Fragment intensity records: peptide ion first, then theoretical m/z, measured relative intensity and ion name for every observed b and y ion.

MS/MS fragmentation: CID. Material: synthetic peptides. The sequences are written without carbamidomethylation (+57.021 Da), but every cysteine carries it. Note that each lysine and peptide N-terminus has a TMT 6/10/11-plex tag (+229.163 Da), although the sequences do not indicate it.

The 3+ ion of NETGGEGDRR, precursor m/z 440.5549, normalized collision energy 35
peak 166.11 / 999 = y2++
peak 175.12 / 160 = y1
peak 223.63 / 30 = y3++
peak 252.14 / 340 = y4++
peak 316.66 / 30 = y5++
peak 331.22 / 100 = y2
peak 344.21 / 100 = b1
peak 373.68 / 80 = y7++
peak 424.20 / 689 = y8++
peak 446.25 / 20 = y3
peak 473.26 / 370 = b2
peak 488.73 / 20 = y9++
peak 503.27 / 40 = y4
peak 573.27 / 350 = b9++
peak 574.30 / 150 = b3
peak 631.32 / 110 = b4
peak 632.31 / 20 = y5
peak 688.35 / 50 = b5
peak 689.33 / 60 = y6
peak 817.39 / 150 = b6
peak 989.44 / 519 = b8

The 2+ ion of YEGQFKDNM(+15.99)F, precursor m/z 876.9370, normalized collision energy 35
peak 393.23 / 40 = b1
peak 522.28 / 110 = b2
peak 523.76 / 20 = y6++
peak 579.30 / 20 = b3
peak 606.34 / 100 = b6++
peak 663.86 / 999 = b7++
peak 707.36 / 100 = b4
peak 720.88 / 140 = b8++
peak 794.40 / 130 = b9++
peak 854.42 / 70 = b5
peak 899.45 / 20 = y5
peak 1046.52 / 20 = y6
peak 1211.68 / 20 = b6
peak 1231.60 / 80 = y8
peak 1326.71 / 40 = b7
peak 1360.64 / 30 = y9

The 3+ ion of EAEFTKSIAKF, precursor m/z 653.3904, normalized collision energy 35
peak 359.21 / 316 = b1
peak 430.25 / 131 = b2
peak 523.34 / 316 = y2
peak 559.29 / 684 = b3
peak 576.38 / 250 = y6++
peak 582.84 / 644 = b6++
peak 594.38 / 789 = y3
peak 626.35 / 934 = b7++
peak 682.89 / 618 = b8++
peak 700.44 / 802 = y8++
peak 706.36 / 197 = b4
peak 707.47 / 329 = y4
peak 718.41 / 473 = b9++
peak 764.96 / 276 = y9++
peak 794.50 / 500 = y5
peak 800.48 / 999 = y10++
peak 807.41 / 131 = b5
peak 897.04 / 39 = b10++
peak 1151.76 / 92 = y6
peak 1164.67 / 39 = b6
peak 1251.70 / 13 = b7
peak 1252.80 / 26 = y7
peak 1364.78 / 13 = b8
peak 1435.82 / 26 = b9

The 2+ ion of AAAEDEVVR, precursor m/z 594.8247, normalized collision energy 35
peak 175.12 / 50 = y1
peak 274.19 / 20 = y2
peak 301.21 / 120 = b1
peak 372.24 / 100 = b2
peak 373.26 / 180 = y3
peak 373.69 / 10 = y6++
peak 443.28 / 90 = b3
peak 502.30 / 839 = y4
peak 572.32 / 270 = b4
peak 617.33 / 160 = y5
peak 687.35 / 999 = b5
peak 746.37 / 50 = y6
peak 816.39 / 450 = b6
peak 817.41 / 140 = y7
peak 888.44 / 220 = y8
peak 915.46 / 360 = b7
peak 1014.53 / 220 = b8

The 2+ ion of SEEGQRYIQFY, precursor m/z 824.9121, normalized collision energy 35
peak 317.20 / 30 = b1
peak 329.15 / 100 = y2
peak 445.23 / 20 = y6++
peak 446.24 / 80 = b2
peak 458.74 / 90 = b6++
peak 509.26 / 10 = y7++
peak 540.27 / 80 = b7++
peak 575.29 / 120 = b3
peak 596.81 / 90 = b8++
peak 602.29 / 10 = y9++
peak 632.31 / 30 = b4
peak 660.84 / 280 = b9++
peak 734.38 / 999 = b10++
peak 760.37 / 80 = b5
peak 889.46 / 30 = y6
peak 916.47 / 30 = b6
peak 1074.54 / 130 = y8
peak 1079.53 / 20 = b7
peak 1192.62 / 70 = b8
peak 1203.58 / 80 = y9
peak 1320.67 / 80 = b9
peak 1332.62 / 30 = y10

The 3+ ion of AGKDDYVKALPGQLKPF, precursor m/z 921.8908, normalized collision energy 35
peak 415.76 / 30 = b4++
peak 473.27 / 70 = b5++
peak 604.34 / 10 = b7++
peak 620.40 / 40 = y3
peak 715.49 / 20 = b3
peak 733.48 / 40 = y4
peak 779.00 / 100 = y10++
peak 782.97 / 230 = b8++
peak 818.49 / 539 = b9++
peak 828.53 / 50 = y11++
peak 830.51 / 150 = b4
peak 861.54 / 190 = y5
peak 875.03 / 999 = b10++
peak 910.07 / 80 = y12++
peak 945.54 / 240 = b5
peak 952.07 / 20 = b12++
peak 967.58 / 130 = y13++
peak 1015.61 / 589 = y7
peak 1072.64 / 80 = b14++
peak 1108.60 / 30 = b6
peak 1128.70 / 60 = y8
peak 1199.73 / 50 = y9
peak 1207.67 / 30 = b7
peak 1232.23 / 40 = y16++
peak 1251.27 / 20 = b15++
peak 1556.99 / 20 = y10
peak 1635.97 / 10 = b9
peak 1749.05 / 30 = b10
peak 1819.12 / 10 = y12

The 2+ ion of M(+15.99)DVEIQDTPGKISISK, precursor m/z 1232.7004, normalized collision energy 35
peak 463.31 / 91 = y2
peak 663.42 / 136 = y4
peak 694.95 / 91 = y9++
peak 720.34 / 45 = b4
peak 776.51 / 91 = y5
peak 833.43 / 45 = b5
peak 873.03 / 45 = y12++
peak 961.49 / 45 = b6
peak 987.09 / 136 = y14++
peak 1044.60 / 91 = y15++
peak 1076.51 / 590 = b7
peak 1133.77 / 45 = y6
peak 1177.56 / 136 = b8
peak 1190.79 / 91 = y7
peak 1287.84 / 318 = y8
peak 1388.89 / 999 = y9
peak 1503.91 / 136 = y10
peak 1631.97 / 91 = y11
peak 1745.06 / 91 = y12
peak 1801.98 / 45 = b12
peak 1874.10 / 45 = y13
peak 1973.17 / 91 = y14

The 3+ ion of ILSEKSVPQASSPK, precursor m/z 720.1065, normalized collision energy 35
peak 343.25 / 50 = b1
peak 376.28 / 40 = y1
peak 456.34 / 30 = b2
peak 472.27 / 130 = y7++
peak 473.33 / 290 = y2
peak 515.34 / 60 = b5++
peak 543.37 / 10 = b3
peak 558.86 / 460 = b6++
peak 560.36 / 70 = y3
peak 608.39 / 999 = b7++
peak 647.39 / 120 = y4
peak 656.92 / 20 = b8++
peak 672.41 / 40 = b4
peak 720.94 / 10 = b9++
peak 743.95 / 80 = y10++
peak 756.46 / 80 = b10++
peak 799.98 / 40 = b11++
peak 808.47 / 20 = y11++
peak 843.50 / 60 = b12++
peak 846.49 / 20 = y6
peak 851.99 / 70 = y12++
peak 908.53 / 100 = y13++
peak 943.54 / 719 = y7
peak 1042.61 / 20 = y8
peak 1116.70 / 20 = b6
peak 1129.64 / 10 = y9
peak 1215.77 / 120 = b7

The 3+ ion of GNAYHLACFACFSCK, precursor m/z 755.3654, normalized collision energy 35
peak 376.28 / 320 = y1
peak 386.70 / 619 = b5++
peak 401.23 / 20 = b2
peak 443.24 / 400 = b6++
peak 465.72 / 40 = y5++
peak 472.27 / 120 = b3
peak 478.76 / 400 = b7++
peak 536.31 / 340 = y2
peak 558.78 / 639 = b8++
peak 574.78 / 60 = y7++
peak 623.34 / 659 = y3
peak 632.31 / 619 = b9++
peak 635.34 / 420 = b4
peak 654.79 / 100 = y8++
peak 667.83 / 999 = b10++
peak 690.31 / 60 = y9++
peak 746.85 / 60 = y10++
peak 747.84 / 40 = b11++
peak 770.41 / 519 = y4
peak 772.39 / 260 = b5
peak 815.38 / 80 = y11++
peak 821.38 / 220 = b12++
peak 864.89 / 240 = b13++
peak 885.48 / 140 = b6
peak 896.91 / 40 = y12++
peak 930.44 / 679 = y5
peak 932.43 / 180 = y13++
peak 944.91 / 60 = b14++
peak 956.52 / 160 = b7
peak 989.45 / 20 = y14++
peak 1001.47 / 460 = y6
peak 1116.55 / 40 = b8
peak 1148.54 / 220 = y7
peak 1308.57 / 140 = y8
peak 1334.65 / 40 = b10
peak 1379.61 / 140 = y9
peak 1492.69 / 20 = y10

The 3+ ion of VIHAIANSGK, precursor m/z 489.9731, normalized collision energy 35
peak 290.19 / 310 = b3++
peak 317.69 / 20 = y4++
peak 325.71 / 799 = b4++
peak 353.21 / 10 = y5++
peak 376.28 / 60 = y1
peak 382.26 / 599 = b5++
peak 409.75 / 20 = y6++
peak 417.77 / 999 = b6++
peak 433.30 / 360 = y2
peak 442.32 / 50 = b2
peak 445.27 / 40 = y7++
peak 474.80 / 340 = b7++
peak 518.31 / 300 = b8++
peak 520.33 / 290 = y3
peak 546.82 / 20 = b9++
peak 570.34 / 20 = y9++
peak 579.38 / 110 = b3
peak 634.37 / 440 = y4
peak 650.42 / 130 = b4
peak 705.41 / 340 = y5
peak 763.50 / 40 = b5
peak 818.49 / 30 = y6
peak 834.54 / 30 = b6

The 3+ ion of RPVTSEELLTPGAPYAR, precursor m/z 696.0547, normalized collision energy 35
peak 253.64 / 10 = y4++
peak 291.70 / 10 = b3++
peak 366.20 / 210 = y7++
peak 385.74 / 10 = b5++
peak 386.27 / 30 = b1
peak 409.22 / 20 = y3
peak 416.72 / 50 = y8++
peak 450.26 / 80 = b6++
peak 473.26 / 50 = y9++
peak 483.32 / 10 = b2
peak 506.27 / 160 = y4
peak 514.78 / 370 = b7++
peak 529.80 / 20 = y10++
peak 571.32 / 659 = b8++
peak 577.31 / 80 = y5
peak 594.32 / 20 = y11++
peak 627.87 / 999 = b9++
peak 634.33 / 130 = y6
peak 658.85 / 60 = y12++
peak 678.39 / 709 = b10++
peak 683.44 / 60 = b4
peak 702.36 / 10 = y13++
peak 726.92 / 20 = b11++
peak 731.38 / 969 = y7
peak 752.89 / 30 = y14++
peak 755.43 / 60 = b12++
peak 770.47 / 40 = b5
peak 790.95 / 80 = b13++
peak 802.42 / 20 = y15++
peak 832.43 / 360 = y8
peak 839.47 / 20 = b14++
peak 850.95 / 20 = y16++
peak 899.51 / 70 = b6
peak 921.00 / 50 = b15++
peak 945.52 / 210 = y9
peak 956.52 / 80 = b16++
peak 1028.56 / 40 = b7
peak 1058.60 / 30 = y10
peak 1141.64 / 60 = b8
peak 1187.64 / 20 = y11
peak 1254.73 / 50 = b9
peak 1355.77 / 50 = b10

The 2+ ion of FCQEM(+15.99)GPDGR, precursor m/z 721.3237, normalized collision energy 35
peak 232.14 / 799 = y2
peak 794.37 / 599 = b4
peak 941.41 / 200 = b5
peak 1210.51 / 999 = b8

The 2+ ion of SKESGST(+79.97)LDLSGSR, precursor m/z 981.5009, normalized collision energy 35
peak 317.20 / 20 = b1
peak 319.17 / 20 = y3
peak 406.20 / 80 = y4
peak 519.29 / 999 = y5
peak 536.74 / 10 = y10++
peak 608.30 / 20 = b7++
peak 634.32 / 220 = y6
peak 664.85 / 10 = b8++
peak 674.46 / 50 = b2
peak 722.36 / 20 = b9++
peak 747.40 / 649 = y7
peak 778.90 / 30 = b10++
peak 803.50 / 350 = b3
peak 822.42 / 40 = b11++
peak 823.40 / 30 = y13++
peak 850.93 / 40 = b12++
peak 890.53 / 150 = b4
peak 894.45 / 130 = b13++
peak 928.41 / 150 = y8
peak 947.56 / 70 = b5
peak 1015.45 / 10 = y9
peak 1034.59 / 60 = b6
peak 1072.47 / 40 = y10
peak 1159.50 / 160 = y11
peak 1328.69 / 100 = b8
peak 1443.71 / 430 = b9
peak 1556.80 / 80 = b10
peak 1645.80 / 10 = y13
peak 1700.85 / 10 = b12
peak 1787.88 / 40 = b13

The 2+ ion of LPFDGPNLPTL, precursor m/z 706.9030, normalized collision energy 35
peak 233.15 / 20 = y2
peak 330.20 / 480 = y3
peak 343.25 / 70 = b1
peak 443.29 / 20 = y4
peak 587.38 / 50 = b3
peak 654.38 / 20 = y6
peak 759.42 / 20 = b5
peak 826.43 / 30 = y8
peak 970.52 / 40 = b7
peak 1070.55 / 70 = y10
peak 1083.60 / 999 = b8